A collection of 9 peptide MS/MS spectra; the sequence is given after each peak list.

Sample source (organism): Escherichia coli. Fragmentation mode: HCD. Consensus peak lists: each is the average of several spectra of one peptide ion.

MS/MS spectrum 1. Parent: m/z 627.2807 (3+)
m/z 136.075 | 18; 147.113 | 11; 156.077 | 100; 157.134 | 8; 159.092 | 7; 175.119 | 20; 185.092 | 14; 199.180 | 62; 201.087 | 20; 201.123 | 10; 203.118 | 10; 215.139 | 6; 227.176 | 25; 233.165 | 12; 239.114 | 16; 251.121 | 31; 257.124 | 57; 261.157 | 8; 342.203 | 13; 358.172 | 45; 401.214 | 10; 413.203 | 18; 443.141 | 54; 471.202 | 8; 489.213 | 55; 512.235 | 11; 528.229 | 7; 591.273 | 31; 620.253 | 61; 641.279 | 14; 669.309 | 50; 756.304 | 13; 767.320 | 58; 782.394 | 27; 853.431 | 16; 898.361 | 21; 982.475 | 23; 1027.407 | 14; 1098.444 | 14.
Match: IIDPDDIAEMFMMTTH
Conf.: near certain, 99%
Protein match: Hydrogenase 3 maturation protease (hycI, P0AEV9); Residues: 75-90; Organism: Escherichia coli
Fragment annotation:
y1+: 156.077
a2+: 199.180
internal AE: 201.087
b2+: 227.176
y2-H2O+: 239.114
y2+: 257.124
b3+: 342.203
y3+: 358.172
internal DPDD: 443.141
y4-H2O+: 471.202
y4+: 489.213
internal PDDIA: 512.235
y5+: 620.253
internal PDDIAE: 641.279
b6+: 669.309
y6+: 767.320
b7+: 782.394
b8+: 853.431
y7+: 898.361
b9+: 982.475
y8+: 1027.407
y9+: 1098.444

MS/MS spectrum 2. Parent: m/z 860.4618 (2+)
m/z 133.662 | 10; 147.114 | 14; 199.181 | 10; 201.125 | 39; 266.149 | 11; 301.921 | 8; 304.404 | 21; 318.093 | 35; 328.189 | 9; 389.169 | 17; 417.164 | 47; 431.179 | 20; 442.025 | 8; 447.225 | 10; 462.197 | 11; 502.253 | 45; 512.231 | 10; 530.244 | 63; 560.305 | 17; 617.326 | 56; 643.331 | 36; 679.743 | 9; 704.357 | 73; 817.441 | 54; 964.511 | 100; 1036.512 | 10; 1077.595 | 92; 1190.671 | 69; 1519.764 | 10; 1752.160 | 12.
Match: ISDDVIIFLSGPTSQK
Conf.: near certain, 99%
Protein match: Probable 3-deoxy-manno-octulosonic acid transferase (waaZ, P27241); Residues: 20-35; Organism: Escherichia coli
Fragment annotation:
y1+: 147.114
b2+: 201.125
internal SDD: 318.093
internal DVI: 328.189
internal SDDV: 417.164
b4+: 431.179
a5+: 502.253
b5-H2O+: 512.231
b5+: 530.244
y5+: 560.305
y6+: 617.326
b6+: 643.331
y7+: 704.357
y8+: 817.441
y9+: 964.511
y10+: 1077.595
y11+: 1190.671

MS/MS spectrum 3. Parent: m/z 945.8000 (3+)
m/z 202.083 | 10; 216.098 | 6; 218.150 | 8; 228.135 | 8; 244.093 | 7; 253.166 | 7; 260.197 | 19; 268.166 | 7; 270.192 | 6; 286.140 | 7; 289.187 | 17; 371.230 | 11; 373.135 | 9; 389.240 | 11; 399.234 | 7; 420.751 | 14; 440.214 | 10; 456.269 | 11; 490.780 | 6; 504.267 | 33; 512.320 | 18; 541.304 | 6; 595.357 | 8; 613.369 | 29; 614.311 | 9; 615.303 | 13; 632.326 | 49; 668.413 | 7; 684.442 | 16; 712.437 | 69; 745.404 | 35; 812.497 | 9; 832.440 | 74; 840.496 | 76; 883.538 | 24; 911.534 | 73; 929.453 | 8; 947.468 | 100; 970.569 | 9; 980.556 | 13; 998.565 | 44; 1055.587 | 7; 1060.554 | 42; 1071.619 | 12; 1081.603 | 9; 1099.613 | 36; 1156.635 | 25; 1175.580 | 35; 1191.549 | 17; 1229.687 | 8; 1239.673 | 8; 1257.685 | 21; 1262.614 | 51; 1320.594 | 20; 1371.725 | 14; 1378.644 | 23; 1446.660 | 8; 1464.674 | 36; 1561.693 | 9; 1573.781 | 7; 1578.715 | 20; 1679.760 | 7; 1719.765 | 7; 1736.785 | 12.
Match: IRELTVQASTGTNSDSDLDSIQDEIK
Conf.: near certain, 99%
Fragment annotation:
internal NS: 202.083
internal TN: 216.098
internal VQ: 228.135
internal QD: 244.093
b2-NH3+: 253.166
y2+: 260.197
b2+: 270.192
y3-H2O+: 371.230
internal QDE: 373.135
y3+: 389.240
b3+: 399.234
b7++: 420.751
b8++: 456.269
b9-H2O++: 490.780
y4+: 504.267
b4+: 512.320
b10-H2O++: 541.304
b5-H2O+: 595.357
b5+: 613.369
y5-H2O+: 614.311
y5-NH3+: 615.303
y5+: 632.326
a6+: 684.442
b6+: 712.437
y6+: 745.404
a7+: 812.497
y7+: 832.440
b7+: 840.496
a8+: 883.538
b8+: 911.534
y8-H2O+: 929.453
y8+: 947.468
a9+: 970.569
b9-H2O+: 980.556
b9+: 998.565
y9+: 1060.554
a10+: 1071.619
b10-H2O+: 1081.603
b10+: 1099.613
b11+: 1156.635
y10+: 1175.580
a12+: 1229.687
b12-H2O+: 1239.673
b12+: 1257.685
y11+: 1262.614
b13+: 1371.725
y13-H2O+: 1446.660
y13+: 1464.674
y14-NH3+: 1561.693
b15+: 1573.781
y14+: 1578.715
y15+: 1679.760
y16-NH3+: 1719.765
y16+: 1736.785

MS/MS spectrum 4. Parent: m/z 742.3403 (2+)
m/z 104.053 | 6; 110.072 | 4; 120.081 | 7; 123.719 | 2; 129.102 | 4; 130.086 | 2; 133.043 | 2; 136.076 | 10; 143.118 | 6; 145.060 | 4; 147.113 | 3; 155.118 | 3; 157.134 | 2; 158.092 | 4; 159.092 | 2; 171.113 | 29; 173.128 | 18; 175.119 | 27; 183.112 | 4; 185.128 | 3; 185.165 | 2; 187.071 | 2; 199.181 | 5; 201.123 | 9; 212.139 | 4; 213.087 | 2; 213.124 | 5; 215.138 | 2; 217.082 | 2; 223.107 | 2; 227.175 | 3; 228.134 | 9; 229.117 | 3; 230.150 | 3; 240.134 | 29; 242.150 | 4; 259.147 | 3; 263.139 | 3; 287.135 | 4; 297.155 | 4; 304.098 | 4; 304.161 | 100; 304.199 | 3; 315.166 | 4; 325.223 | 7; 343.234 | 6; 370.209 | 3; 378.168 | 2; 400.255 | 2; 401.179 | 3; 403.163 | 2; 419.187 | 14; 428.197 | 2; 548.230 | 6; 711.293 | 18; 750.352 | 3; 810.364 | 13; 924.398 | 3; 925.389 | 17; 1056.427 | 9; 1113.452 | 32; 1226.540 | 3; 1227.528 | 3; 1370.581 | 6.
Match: IGSLGMDVYEN[Deamidated]ER
Conf.: near certain, 99%
Protein match: D-lactate dehydrogenase (ldhA, P52643); Residues: 252-264; Organism: Escherichia coli
Fragment annotation:
imm. M: 104.053
imm. Y: 136.076
a2+: 143.118
internal GS: 145.060
y1-NH3+: 158.092
b2+: 171.113
internal SL-CO: 173.128
y1+: 175.119
internal SL-H2O: 183.112
internal SL: 201.123
a3+: 230.150
b3-H2O+: 240.134
internal VY: 263.139
y2-NH3+: 287.135
internal GMD: 304.098
y2+: 304.161
internal GSLG: 315.166
internal DVY: 378.168
y3-H2O+: 401.179
internal GMDV: 403.163
y3+: 419.187
y4+: 548.230
y5+: 711.293
y6+: 810.364
y7+: 925.389
y8+: 1056.427
y9+: 1113.452
y10+: 1226.540
y10+ 13C: 1227.528
y12+: 1370.581

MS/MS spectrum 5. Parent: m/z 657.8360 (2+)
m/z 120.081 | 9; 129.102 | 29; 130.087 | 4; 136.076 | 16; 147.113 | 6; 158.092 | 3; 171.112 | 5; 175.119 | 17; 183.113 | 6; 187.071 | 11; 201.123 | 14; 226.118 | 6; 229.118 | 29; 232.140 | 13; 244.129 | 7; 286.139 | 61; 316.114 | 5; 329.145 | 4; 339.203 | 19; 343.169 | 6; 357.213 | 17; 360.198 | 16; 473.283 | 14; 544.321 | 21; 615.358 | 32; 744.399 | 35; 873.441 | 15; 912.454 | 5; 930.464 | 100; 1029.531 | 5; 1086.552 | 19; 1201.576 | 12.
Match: IDGVGEEAAIQGR
Conf.: near certain, 99%
Protein match: Chaperonin GroEL (groEL, P0A6F5); Residues: 333-345; Organism: Escherichia coli
Fragment annotation:
y1-NH3+: 158.092
y1+: 175.119
internal GE: 187.071
a2+: 201.123
b2+: 229.118
y2+: 232.140
b3+: 286.139
internal GEE: 316.114
internal DGVG: 329.145
y3-NH3+: 343.169
y3+: 360.198
y4+: 473.283
y5+: 544.321
y6+: 615.358
y7+: 744.399
y8+: 873.441
y9-H2O+: 912.454
y9+: 930.464
y10+: 1029.531
y11+: 1086.552
y12+: 1201.576

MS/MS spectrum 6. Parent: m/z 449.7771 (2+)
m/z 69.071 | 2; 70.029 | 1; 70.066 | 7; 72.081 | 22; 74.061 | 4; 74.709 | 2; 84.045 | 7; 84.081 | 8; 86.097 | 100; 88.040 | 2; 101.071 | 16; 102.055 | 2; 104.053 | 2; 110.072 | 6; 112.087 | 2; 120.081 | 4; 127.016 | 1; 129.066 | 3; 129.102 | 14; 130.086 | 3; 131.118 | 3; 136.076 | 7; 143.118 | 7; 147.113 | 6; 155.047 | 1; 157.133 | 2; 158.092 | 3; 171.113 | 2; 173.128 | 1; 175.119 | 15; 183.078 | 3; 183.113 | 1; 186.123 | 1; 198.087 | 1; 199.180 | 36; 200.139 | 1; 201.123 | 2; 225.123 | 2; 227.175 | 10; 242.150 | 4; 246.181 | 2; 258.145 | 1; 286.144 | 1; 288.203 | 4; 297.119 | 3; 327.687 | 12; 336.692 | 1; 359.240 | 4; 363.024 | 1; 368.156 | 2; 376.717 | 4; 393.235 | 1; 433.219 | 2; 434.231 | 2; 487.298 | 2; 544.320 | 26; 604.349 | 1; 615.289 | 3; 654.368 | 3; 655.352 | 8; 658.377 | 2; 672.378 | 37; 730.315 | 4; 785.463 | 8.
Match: ILQGQALR
Conf.: near certain, 99%
Protein match: Thiamine-monophosphate kinase (thiL, P0AGG0); Residues: 197-204; Organism: Escherichia coli
Fragment annotation:
imm. Q-NH3: 84.045
imm. L/I: 86.097
imm. Q: 101.071
imm. R-NH3: 112.087
y1-NH3+: 158.092
y1+: 175.119
a2+: 199.180
b2+: 227.175
internal LQ: 242.150
y2+: 288.203
y6++: 336.692
y3+: 359.240
y7++: 393.235
y4+: 487.298
y5+: 544.320
y6-NH3+: 655.352
y6+: 672.378
y7+: 785.463

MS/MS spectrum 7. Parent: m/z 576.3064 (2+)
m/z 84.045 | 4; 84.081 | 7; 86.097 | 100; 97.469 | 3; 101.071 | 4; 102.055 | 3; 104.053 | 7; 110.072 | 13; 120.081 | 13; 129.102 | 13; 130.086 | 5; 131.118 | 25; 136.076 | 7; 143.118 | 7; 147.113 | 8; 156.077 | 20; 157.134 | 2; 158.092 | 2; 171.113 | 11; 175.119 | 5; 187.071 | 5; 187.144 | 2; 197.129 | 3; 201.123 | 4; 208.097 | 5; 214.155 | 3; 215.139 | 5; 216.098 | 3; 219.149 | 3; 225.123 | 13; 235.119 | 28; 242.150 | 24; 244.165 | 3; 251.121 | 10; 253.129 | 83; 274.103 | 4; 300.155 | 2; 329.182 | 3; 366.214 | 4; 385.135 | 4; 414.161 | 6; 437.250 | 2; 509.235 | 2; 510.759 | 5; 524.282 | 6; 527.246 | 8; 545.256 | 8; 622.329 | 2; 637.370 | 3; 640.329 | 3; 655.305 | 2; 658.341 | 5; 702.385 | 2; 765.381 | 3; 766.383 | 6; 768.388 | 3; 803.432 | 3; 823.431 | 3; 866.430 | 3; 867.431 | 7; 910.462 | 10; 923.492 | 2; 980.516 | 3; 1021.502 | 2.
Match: IQSGELSAIPH
Conf.: near certain, 99%
Protein match: D-tagatose-1,6-bisphosphate aldolase subunit GatZ (gatZ, P0C8J8); Residues: 390-400; Organism: Escherichia coli
Fragment annotation:
imm. E-H2O: 84.045
imm. L/I: 86.097
imm. Q: 101.071
imm. E: 102.055
imm. H: 110.072
y1+: 156.077
internal GE: 187.071
internal LS: 201.123
a2+: 214.155
internal QS: 216.098
b2-NH3+: 225.123
y2-H2O+: 235.119
b2+: 242.150
y2+: 253.129
internal SGE: 274.103
internal GEL: 300.155
b3+: 329.182
y3+: 366.214
y4+: 437.250
y10-H2O++: 510.759
y5+: 524.282
y6+: 637.370
b8-H2O+: 768.388
y8+: 823.431
y9+: 910.462
y10-NH3+: 1021.502

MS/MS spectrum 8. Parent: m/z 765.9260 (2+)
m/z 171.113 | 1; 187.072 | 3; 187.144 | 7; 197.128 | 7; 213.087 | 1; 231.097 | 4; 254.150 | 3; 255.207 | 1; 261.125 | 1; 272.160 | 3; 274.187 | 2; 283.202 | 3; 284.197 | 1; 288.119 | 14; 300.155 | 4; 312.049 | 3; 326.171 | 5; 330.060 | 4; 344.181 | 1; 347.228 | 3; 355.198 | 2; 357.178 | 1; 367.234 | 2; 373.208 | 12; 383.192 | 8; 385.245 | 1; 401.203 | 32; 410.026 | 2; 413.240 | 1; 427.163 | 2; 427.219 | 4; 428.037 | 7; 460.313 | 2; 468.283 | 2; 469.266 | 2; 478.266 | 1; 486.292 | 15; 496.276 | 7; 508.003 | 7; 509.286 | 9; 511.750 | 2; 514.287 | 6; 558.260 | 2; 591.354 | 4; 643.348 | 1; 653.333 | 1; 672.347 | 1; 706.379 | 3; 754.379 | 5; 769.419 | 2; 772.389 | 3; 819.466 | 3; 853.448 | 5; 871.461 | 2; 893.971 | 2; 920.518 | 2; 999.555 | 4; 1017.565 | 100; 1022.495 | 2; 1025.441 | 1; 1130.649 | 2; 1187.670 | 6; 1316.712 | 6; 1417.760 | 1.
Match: ITEGIPTLDMLTVK
Conf.: near certain, 99%
Protein match: Succinate--CoA ligase [ADP-forming] subunit alpha (sucD, P0AGE9); Residues: 96-109; Organism: Escherichia coli
Fragment annotation:
internal GI: 171.113
internal EG: 187.072
a2+: 187.144
b2-H2O+: 197.128
internal TE-H2O: 213.087
internal TE: 231.097
internal TEG: 288.119
internal EGI: 300.155
b3-H2O+: 326.171
b3+: 344.181
y3+: 347.228
a4+: 373.208
b4-H2O+: 383.192
b4+: 401.203
internal PTLD: 427.219
y4+: 460.313
a5+: 486.292
b5-H2O+: 496.276
y9++: 509.286
b5+: 514.287
internal PTLDM: 558.260
y5+: 591.354
y6+: 706.379
y7+: 819.466
y8+: 920.518
y9-H2O+: 999.555
y9+: 1017.565
y10+: 1130.649
y11+: 1187.670
y12+: 1316.712
y13+: 1417.760

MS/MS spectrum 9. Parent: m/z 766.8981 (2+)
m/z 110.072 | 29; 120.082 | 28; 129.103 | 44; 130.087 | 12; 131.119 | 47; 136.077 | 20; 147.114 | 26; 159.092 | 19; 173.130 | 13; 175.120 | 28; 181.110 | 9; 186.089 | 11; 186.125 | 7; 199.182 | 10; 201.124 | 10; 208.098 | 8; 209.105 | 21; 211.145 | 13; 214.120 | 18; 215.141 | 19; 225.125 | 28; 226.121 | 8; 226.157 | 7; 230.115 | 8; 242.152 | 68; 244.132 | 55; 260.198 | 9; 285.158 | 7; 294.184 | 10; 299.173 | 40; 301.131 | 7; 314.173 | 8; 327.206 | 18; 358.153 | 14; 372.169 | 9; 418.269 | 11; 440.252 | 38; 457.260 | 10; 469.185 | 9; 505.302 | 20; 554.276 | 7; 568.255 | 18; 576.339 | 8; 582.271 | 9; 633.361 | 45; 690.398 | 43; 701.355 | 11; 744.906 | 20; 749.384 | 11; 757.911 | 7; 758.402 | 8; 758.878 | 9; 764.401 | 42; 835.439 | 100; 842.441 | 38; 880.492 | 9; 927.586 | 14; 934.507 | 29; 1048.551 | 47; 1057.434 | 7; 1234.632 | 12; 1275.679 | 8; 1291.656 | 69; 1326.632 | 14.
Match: IQGWNVAMGASGTIK
Conf.: near certain, 99%
Protein match: Exopolyphosphatase (ppx, P0AFL6); Residues: 207-221; Organism: Escherichia coli
Fragment annotation:
y1-H2O+: 129.103
y1-NH3+: 130.087
y1+: 147.114
imm. W: 159.092
internal QG: 186.089
internal NV-CO: 186.125
internal NV: 214.120
internal TI: 215.141
b2-NH3+: 225.125
b2+: 242.152
y2+: 260.198
internal NVA: 285.158
b3+: 299.173
internal WN: 301.131
internal GWN: 358.153
internal QGW: 372.169
y4+: 418.269
y5+: 505.302
y6+: 576.339
b5-NH3+: 582.271
y7+: 633.361
y14-H2O++: 701.355
y8+: 764.401
y9+: 835.439
y10+: 934.507
y11+: 1048.551
y12+: 1234.632
y13+: 1291.656